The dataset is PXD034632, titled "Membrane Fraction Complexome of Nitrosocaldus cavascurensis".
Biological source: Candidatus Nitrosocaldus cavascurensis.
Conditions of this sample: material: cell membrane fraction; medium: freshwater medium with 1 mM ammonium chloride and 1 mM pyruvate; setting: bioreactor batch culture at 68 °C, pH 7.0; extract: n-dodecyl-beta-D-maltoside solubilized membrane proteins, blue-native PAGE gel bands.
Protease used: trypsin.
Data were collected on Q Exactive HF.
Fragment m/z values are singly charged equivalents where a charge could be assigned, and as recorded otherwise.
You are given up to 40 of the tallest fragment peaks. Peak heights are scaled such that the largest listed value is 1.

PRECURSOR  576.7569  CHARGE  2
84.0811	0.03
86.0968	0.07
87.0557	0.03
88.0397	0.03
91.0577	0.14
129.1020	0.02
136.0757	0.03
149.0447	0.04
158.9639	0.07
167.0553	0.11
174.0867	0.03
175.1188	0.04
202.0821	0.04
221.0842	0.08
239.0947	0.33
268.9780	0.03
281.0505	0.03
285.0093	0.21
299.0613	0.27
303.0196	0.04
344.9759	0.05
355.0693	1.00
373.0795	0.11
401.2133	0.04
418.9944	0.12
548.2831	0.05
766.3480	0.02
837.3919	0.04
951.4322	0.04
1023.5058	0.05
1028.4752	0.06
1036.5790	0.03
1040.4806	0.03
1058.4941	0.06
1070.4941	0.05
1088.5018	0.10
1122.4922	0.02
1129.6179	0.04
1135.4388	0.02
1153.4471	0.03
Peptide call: NSNAW(+31.99)FPER (confidence 40%)
Labelled peaks: a1 (87.0557), a2 (174.0867), y1 (175.1188), b2 (202.0821), y3 (401.2133), y4 (548.2831), y5 (766.3480), y6 (837.3919), y7 (951.4322)